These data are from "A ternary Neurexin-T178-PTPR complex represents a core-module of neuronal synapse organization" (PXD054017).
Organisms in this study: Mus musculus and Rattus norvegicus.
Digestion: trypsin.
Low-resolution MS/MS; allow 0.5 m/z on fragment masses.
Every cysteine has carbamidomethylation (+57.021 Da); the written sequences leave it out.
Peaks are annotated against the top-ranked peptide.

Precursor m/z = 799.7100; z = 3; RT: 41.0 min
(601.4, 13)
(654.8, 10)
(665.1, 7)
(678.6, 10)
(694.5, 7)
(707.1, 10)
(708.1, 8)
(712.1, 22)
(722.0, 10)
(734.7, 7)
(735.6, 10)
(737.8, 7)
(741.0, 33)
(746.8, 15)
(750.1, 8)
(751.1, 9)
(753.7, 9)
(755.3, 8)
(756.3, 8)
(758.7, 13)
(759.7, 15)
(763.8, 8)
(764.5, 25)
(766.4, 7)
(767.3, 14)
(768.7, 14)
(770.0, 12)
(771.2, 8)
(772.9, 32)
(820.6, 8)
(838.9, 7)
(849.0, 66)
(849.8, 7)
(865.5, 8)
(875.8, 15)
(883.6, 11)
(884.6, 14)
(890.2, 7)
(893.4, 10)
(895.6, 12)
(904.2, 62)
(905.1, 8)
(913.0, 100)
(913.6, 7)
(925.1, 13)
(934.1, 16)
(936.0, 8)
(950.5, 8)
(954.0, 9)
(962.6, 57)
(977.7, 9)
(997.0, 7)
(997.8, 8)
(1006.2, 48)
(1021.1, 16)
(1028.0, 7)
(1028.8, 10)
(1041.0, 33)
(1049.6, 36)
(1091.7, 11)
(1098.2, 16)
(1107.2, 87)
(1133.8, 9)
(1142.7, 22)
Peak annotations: no ion series assigned
Best hit: no reliable match
Neutral mass: 2396.108 Da